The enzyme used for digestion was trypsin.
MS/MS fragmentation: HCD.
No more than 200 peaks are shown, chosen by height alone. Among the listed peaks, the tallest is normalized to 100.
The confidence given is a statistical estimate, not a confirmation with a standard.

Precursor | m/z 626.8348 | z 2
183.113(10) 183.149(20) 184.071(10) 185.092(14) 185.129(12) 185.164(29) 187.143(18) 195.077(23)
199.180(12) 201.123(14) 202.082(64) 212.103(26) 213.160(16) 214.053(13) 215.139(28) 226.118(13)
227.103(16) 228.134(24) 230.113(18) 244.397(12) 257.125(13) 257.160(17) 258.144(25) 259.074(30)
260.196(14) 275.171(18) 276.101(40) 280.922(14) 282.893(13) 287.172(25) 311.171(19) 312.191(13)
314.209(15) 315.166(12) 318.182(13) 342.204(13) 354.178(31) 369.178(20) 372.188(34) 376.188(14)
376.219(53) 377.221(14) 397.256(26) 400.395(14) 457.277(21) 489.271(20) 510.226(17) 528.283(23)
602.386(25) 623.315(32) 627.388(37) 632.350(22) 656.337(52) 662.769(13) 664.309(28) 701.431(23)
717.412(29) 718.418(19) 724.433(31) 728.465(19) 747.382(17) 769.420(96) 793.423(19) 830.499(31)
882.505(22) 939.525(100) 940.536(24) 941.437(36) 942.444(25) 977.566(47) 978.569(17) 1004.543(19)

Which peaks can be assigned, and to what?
{"275.17": "y2 +QK", "376.22": "y3 +T", "602.39": "y5 +LI", "717.41": "y6 +D", "830.50": "y7 +I", "977.57": "y8 +F", "276.10": "b2 +M(+15.99)Q", "257.16": "y2-H2O", "258.14": "y2-NH3", "212.10": "b2-CH4SO", "259.07": "b2-NH3", "377.22": "y3 M+1", "718.42": "y6 M+1", "978.57": "y8 M+1"}

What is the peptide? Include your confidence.
M(+15.99)QFIDLITQK
Probability correct: 0.99

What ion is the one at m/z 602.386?
m/z 602.386, ion y5, the last 5 residues (LITQK), charge 1+.

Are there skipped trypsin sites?
No missed sites.

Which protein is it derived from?
DegT/DnrJ/EryC1/StrS family protein (CT1477, Q8KCE5), residues 1 to 10.

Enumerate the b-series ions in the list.
b2.